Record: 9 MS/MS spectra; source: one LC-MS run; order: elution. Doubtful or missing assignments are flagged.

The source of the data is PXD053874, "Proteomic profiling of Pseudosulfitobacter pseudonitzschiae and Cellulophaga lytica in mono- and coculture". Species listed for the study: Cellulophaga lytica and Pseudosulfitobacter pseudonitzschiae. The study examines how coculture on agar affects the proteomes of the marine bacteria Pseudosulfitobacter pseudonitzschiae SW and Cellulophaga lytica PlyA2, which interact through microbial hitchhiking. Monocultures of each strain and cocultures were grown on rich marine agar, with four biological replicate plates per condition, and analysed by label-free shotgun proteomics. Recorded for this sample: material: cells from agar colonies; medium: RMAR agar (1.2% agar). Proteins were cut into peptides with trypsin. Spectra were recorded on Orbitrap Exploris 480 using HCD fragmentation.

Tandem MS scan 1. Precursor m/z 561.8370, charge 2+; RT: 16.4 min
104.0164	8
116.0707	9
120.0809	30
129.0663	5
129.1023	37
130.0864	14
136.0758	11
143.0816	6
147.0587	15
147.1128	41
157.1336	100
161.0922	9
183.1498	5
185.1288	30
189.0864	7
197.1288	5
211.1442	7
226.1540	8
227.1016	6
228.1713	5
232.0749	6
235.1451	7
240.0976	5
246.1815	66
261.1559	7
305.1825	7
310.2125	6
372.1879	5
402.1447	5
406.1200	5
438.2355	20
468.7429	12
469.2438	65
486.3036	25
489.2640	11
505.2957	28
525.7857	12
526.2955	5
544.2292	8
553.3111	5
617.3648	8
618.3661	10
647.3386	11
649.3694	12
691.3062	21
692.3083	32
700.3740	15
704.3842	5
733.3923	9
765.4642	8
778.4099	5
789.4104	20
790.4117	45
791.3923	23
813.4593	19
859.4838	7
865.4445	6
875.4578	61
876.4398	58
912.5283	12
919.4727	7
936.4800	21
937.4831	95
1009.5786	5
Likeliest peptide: LPVINGERPK
Match probability: 90%
Fragment assignments:
m/z 129.1023: y1-H2O
m/z 130.0864: y1-NH3
m/z 147.1128: y1
m/z 183.1498: a2
m/z 211.1442: b2
m/z 226.1540: y2-H2O
m/z 310.2125: b3
m/z 505.2957: y9 2+
m/z 700.3740: y6
m/z 813.4593: y7
m/z 912.5283: y8
m/z 1009.5786: y9
Further peaks fit a co-eluting peptide: AIFGDKAGDVK (2+), giving b2 185.1288, y2 246.1815, y5 489.2640, y6 617.3648, y8 789.4104, y9 936.4800

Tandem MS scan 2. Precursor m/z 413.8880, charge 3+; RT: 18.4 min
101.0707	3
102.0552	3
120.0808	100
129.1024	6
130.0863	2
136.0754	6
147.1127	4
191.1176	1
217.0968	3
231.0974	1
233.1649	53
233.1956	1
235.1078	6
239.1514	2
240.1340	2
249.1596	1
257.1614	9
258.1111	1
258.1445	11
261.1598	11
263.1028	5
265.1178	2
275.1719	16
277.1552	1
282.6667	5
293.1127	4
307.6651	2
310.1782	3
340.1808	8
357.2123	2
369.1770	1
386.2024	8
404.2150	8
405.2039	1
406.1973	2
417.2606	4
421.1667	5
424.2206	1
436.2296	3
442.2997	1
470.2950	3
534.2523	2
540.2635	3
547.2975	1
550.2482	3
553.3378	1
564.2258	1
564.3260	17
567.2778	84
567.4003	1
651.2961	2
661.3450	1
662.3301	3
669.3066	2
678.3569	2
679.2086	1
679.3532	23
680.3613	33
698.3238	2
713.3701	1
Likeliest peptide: KLDITETEYK
Match probability: 90%
Fragment assignments:
m/z 102.0552: E immonium
m/z 129.1024: y1-H2O
m/z 130.0863: y1-NH3
m/z 136.0754: Y immonium
m/z 147.1127: y1
m/z 310.1782: y2
m/z 340.1808: b3-NH3
m/z 357.2123: b3
m/z 442.2997: a4
m/z 470.2950: b4
m/z 540.2635: y4
m/z 553.3378: b5-H2O
m/z 651.2961: y5-H2O
m/z 669.3066: y5

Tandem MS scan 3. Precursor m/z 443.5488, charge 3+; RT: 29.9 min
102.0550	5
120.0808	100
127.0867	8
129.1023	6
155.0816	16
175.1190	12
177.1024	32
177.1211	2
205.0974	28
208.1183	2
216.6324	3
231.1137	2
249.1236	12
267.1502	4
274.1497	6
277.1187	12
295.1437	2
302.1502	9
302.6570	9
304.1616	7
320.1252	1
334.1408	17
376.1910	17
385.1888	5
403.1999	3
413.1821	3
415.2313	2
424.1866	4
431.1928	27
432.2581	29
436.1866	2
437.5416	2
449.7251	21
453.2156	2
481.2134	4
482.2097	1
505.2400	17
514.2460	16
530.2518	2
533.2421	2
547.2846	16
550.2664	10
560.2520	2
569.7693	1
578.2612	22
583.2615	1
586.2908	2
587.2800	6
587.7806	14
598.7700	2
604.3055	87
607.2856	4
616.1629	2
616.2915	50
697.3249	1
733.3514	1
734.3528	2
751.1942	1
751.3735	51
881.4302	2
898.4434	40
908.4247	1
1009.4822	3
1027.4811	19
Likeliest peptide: PGFEFFGDKER
Match probability: 99%
Fragment assignments:
m/z 102.0550: E immonium
m/z 120.0808: F immonium
m/z 127.0867: a2
m/z 155.0816: b2
m/z 175.1190: y1
m/z 177.1024: int GF-CO
m/z 205.0974: int GF
m/z 208.1183: y3-NH3 2+
m/z 216.6324: y3 2+
m/z 249.1236: int FE-CO
m/z 267.1502: int FF-CO
m/z 277.1187: int FE
m/z 295.1437: int FF
m/z 302.1502: b3
m/z 302.6570: y5 2+
m/z 304.1616: y2
m/z 320.1252: int FGD
m/z 334.1408: int GFE
m/z 376.1910: y6 2+
m/z 403.1999: a4
m/z 413.1821: b4-H2O
m/z 415.2313: y3-NH3
m/z 424.1866: int FEF
m/z 431.1928: b4
m/z 432.2581: y3
m/z 437.5416: precursor-H2O 3+
m/z 449.7251: y7 2+
m/z 505.2400: y8-H2O 2+
m/z 514.2460: y8 2+
m/z 530.2518: y4-NH3
m/z 547.2846: y4
m/z 550.2664: a5
m/z 560.2520: b5-H2O
m/z 578.2612: b5
m/z 586.2908: y5-H2O
m/z 587.2800: y5-NH3
m/z 587.7806: y9 2+
m/z 604.3055: y5
m/z 607.2856: y10-H2O 2+
m/z 616.2915: y10 2+
m/z 734.3528: y6-NH3
m/z 751.3735: y6
m/z 898.4434: y7
m/z 1009.4822: y8-H2O
m/z 1027.4811: y8

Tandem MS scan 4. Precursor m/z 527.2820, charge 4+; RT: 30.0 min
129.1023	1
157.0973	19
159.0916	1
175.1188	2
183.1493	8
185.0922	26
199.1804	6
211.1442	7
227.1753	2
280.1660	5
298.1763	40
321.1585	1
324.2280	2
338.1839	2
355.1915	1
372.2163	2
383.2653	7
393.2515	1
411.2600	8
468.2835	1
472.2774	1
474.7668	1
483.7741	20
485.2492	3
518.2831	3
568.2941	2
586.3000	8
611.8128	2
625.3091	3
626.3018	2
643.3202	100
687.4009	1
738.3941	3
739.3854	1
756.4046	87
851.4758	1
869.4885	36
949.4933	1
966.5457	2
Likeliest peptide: unknown
Several fragments fit a peptide of similar m/z: SPIIGTFYR (2+), giving y1 175.1188, b2 185.0922, b3 298.1763, y2 338.1839, b4 411.2600, b5 468.2835, y3 485.2492, y4 586.3000, y5 643.3202, y6 756.4046, y7 869.4885, y8 966.5457

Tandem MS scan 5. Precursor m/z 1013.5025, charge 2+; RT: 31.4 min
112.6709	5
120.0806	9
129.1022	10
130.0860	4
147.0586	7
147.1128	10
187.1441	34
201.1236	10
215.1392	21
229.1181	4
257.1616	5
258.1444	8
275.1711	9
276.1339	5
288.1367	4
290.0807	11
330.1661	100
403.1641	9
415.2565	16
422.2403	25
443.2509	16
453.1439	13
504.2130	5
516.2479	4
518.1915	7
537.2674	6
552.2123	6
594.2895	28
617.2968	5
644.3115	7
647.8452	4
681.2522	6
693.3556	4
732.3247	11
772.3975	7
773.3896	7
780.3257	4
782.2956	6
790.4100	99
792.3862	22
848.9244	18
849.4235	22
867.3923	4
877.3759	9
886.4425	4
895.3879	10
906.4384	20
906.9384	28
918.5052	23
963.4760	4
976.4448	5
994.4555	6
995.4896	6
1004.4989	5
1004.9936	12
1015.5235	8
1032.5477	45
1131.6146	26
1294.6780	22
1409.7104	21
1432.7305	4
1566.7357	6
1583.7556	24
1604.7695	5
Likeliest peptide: TLDIC[+71.0371]DYVNKPVGDFQK
Match probability: 90%
Fragment assignments:
m/z 120.0806: F immonium
m/z 129.1022: y1-H2O
m/z 130.0860: y1-NH3
m/z 147.1128: y1
m/z 187.1441: a2
m/z 201.1236: int LD-CO
m/z 215.1392: b2
m/z 229.1181: int LD
m/z 257.1616: y2-H2O
m/z 258.1444: y2-NH3
m/z 275.1711: y2
m/z 276.1339: int FQ
m/z 288.1367: int IC[+71.0371]
m/z 290.0807: int C[+71.0371]D
m/z 330.1661: b3
m/z 403.1641: int DIC[+71.0371]
m/z 415.2565: a4
m/z 422.2403: y3
m/z 443.2509: b4
m/z 453.1439: int C[+71.0371]DY
m/z 516.2479: int LDIC[+71.0371]
m/z 518.1915: int DIC[+71.0371]D
m/z 537.2674: y4
m/z 552.2123: int C[+71.0371]DYV
m/z 594.2895: y5
m/z 617.2968: b5
m/z 647.8452: y11 2+
m/z 693.3556: y6
m/z 732.3247: b6
m/z 772.3975: y7-H2O
m/z 773.3896: y7-NH3
m/z 790.4100: y7
m/z 792.3862: y13 2+
m/z 848.9244: y14 2+
m/z 849.4235: y14 2+ 13C
m/z 867.3923: a7
m/z 877.3759: b7-H2O
m/z 895.3879: b7
m/z 906.4384: y15 2+
m/z 906.9384: y15 2+ 13C
m/z 918.5052: y8
m/z 976.4448: b8-H2O
m/z 994.4555: b8
m/z 1004.4989: precursor-H2O 2+
m/z 1004.9936: precursor-NH3 2+
m/z 1015.5235: y9-NH3
m/z 1032.5477: y9
m/z 1131.6146: y10
m/z 1294.6780: y11
m/z 1409.7104: y12
m/z 1566.7357: y13-NH3
m/z 1583.7556: y13
m/z 1604.7695: b14

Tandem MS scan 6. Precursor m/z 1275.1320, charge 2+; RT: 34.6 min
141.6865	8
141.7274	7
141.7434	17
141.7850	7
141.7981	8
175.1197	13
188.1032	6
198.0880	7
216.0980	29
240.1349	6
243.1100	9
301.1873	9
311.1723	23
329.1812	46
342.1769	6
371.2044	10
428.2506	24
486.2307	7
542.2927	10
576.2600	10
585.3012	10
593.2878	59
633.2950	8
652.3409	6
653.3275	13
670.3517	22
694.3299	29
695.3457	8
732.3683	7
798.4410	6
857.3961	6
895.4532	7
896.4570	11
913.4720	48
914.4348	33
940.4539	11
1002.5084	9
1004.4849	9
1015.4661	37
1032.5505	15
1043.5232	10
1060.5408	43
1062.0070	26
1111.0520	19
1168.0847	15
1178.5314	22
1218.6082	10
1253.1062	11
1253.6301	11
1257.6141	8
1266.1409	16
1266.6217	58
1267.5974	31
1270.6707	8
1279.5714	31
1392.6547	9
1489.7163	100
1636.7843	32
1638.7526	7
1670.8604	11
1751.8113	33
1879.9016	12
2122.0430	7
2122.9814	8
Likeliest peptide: NTIVNQKDFPITYTGYTPC[+71.0371]FR
Match probability: 90%
Fragment assignments:
m/z 175.1197: y1
m/z 188.1032: a2
m/z 198.0880: b2-H2O
m/z 216.0980: b2
m/z 243.1100: int NQ
m/z 301.1873: a3
m/z 311.1723: b3-H2O
m/z 329.1812: b3
m/z 342.1769: int VNQ
m/z 371.2044: int NQK
m/z 428.2506: b4
m/z 486.2307: int NQKD
m/z 542.2927: b5
m/z 576.2600: y4-NH3
m/z 593.2878: y4
m/z 652.3409: b6-H2O
m/z 653.3275: b6-NH3
m/z 670.3517: b6
m/z 694.3299: y5
m/z 798.4410: b7
m/z 857.3961: y6
m/z 895.4532: b8-H2O
m/z 896.4570: b8-NH3
m/z 913.4720: b8
m/z 940.4539: y15 2+
m/z 1004.4849: y16 2+
m/z 1015.4661: y8
m/z 1032.5505: a9
m/z 1043.5232: b9-NH3
m/z 1060.5408: b9
m/z 1111.0520: y18 2+
m/z 1178.5314: y9
m/z 1266.6217: precursor-NH3 2+
m/z 1270.6707: b11
m/z 1279.5714: y10
m/z 1392.6547: y11
m/z 1489.7163: y12
m/z 1636.7843: y13
m/z 1751.8113: y14
m/z 1879.9016: y15

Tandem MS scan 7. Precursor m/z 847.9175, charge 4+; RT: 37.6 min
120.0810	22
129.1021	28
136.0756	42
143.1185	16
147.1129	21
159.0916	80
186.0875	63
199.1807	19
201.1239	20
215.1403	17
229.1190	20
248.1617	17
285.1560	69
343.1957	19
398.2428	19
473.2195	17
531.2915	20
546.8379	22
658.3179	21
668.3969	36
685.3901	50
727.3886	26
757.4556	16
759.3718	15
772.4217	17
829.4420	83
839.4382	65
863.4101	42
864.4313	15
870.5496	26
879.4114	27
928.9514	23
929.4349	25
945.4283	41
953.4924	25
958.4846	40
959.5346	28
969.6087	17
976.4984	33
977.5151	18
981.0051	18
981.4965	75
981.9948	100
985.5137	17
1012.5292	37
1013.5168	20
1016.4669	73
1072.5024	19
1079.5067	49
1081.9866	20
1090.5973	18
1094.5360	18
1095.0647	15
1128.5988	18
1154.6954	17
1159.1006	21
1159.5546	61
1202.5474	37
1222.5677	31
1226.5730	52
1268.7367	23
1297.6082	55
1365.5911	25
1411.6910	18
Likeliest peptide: RIESGDTADAWYPQLHSFSVGLEGSPDLAAAK
Match probability: 90%
Fragment assignments:
m/z 120.0810: F immonium
m/z 129.1021: y1-H2O
m/z 136.0756: Y immonium
m/z 147.1129: y1
m/z 159.0916: W immonium
m/z 201.1239: y2-NH3
m/z 343.1957: y7 2+
m/z 473.2195: b9 2+
m/z 658.3179: b6
m/z 685.3901: y7
m/z 759.3718: b7
m/z 772.4217: y8
m/z 829.4420: y9
m/z 945.4283: b9
m/z 958.4846: y10
m/z 1012.5292: y20 2+
m/z 1016.4669: b10
m/z 1072.5024: b19-H2O 2+
m/z 1128.5988: y12
m/z 1159.5546: b21 2+
m/z 1202.5474: b11

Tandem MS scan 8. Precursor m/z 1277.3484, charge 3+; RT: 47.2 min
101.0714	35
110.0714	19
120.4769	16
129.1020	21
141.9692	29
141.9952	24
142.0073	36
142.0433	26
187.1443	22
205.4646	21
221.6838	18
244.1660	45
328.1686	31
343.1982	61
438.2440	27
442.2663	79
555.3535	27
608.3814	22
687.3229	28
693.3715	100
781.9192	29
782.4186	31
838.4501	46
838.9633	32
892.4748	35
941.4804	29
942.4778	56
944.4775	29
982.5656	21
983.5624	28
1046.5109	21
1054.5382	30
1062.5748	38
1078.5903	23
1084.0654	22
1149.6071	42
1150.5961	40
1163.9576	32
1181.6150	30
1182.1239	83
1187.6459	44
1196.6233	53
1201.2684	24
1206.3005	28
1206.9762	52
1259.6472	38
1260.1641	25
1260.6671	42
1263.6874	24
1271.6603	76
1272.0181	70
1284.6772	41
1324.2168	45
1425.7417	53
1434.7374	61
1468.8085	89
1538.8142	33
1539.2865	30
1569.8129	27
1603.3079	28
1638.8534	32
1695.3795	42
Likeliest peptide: TLQVLAENLSDKGVPVMLMDLKGDLSGIAQPSAGHPK
Match probability: 90%
Fragment assignments:
m/z 101.0714: Q immonium
m/z 110.0714: H immonium
m/z 129.1020: y1-H2O
m/z 187.1443: a2
m/z 244.1660: y2
m/z 328.1686: int PVM
m/z 343.1982: b3
m/z 438.2440: y4
m/z 442.2663: b4
m/z 555.3535: b5
m/z 608.3814: b6-H2O
m/z 687.3229: int PVMLMD
m/z 693.3715: y7
m/z 781.9192: y16 2+
m/z 782.4186: y16 2+ 13C
m/z 838.4501: y17 2+
m/z 892.4748: y9
m/z 982.5656: b9
m/z 1062.5748: y11
m/z 1149.6071: y12
m/z 1181.6150: y23 2+
m/z 1182.1239: y23 2+ 13C
m/z 1259.6472: y25 2+
m/z 1271.6603: precursor-NH3 3+
m/z 1284.6772: b24 2+
m/z 1434.7374: y15
m/z 1468.8085: b14

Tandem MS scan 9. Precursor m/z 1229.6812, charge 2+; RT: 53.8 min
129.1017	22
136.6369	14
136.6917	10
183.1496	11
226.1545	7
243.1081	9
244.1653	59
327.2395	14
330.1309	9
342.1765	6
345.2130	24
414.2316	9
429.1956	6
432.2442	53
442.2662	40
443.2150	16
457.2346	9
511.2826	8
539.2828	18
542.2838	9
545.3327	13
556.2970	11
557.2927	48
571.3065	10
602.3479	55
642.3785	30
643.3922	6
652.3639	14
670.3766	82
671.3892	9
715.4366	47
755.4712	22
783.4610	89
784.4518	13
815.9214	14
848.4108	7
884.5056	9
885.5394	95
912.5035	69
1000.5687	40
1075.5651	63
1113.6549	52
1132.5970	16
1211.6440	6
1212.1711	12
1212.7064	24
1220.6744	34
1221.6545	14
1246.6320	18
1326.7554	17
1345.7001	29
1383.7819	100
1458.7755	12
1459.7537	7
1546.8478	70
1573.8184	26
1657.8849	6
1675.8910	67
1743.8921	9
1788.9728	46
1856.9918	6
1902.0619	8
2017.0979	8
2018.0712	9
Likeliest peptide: KVVDDIIEYGNVLDGILGISTPK
Match probability: 99%
Fragment assignments:
m/z 129.1017: y1-H2O
m/z 226.1545: y2-H2O
m/z 244.1653: y2
m/z 327.2395: b3
m/z 330.1309: int VDD
m/z 345.2130: y3
m/z 414.2316: y4-H2O
m/z 429.1956: int VVDD
m/z 432.2442: y4
m/z 442.2662: b4
m/z 443.2150: int VDDI
m/z 539.2828: b5-H2O
m/z 545.3327: y5
m/z 557.2927: b5
m/z 602.3479: y6
m/z 642.3785: a6
m/z 652.3639: b6-H2O
m/z 670.3766: b6
m/z 715.4366: y7
m/z 755.4712: a7
m/z 783.4610: b7
m/z 815.9214: b15 2+
m/z 884.5056: a8
m/z 885.5394: y9
m/z 912.5035: b8
m/z 1000.5687: y10
m/z 1075.5651: b9
m/z 1113.6549: y11
m/z 1132.5970: b10
m/z 1212.7064: y12
m/z 1220.6744: precursor-H2O 2+
m/z 1246.6320: b11
m/z 1326.7554: y13
m/z 1345.7001: b12
m/z 1383.7819: y14
m/z 1458.7755: b13
m/z 1546.8478: y15
m/z 1573.8184: b14
m/z 1657.8849: y16-H2O
m/z 1675.8910: y16
m/z 1788.9728: y17
m/z 1856.9918: b17
m/z 1902.0619: y18
m/z 2017.0979: y19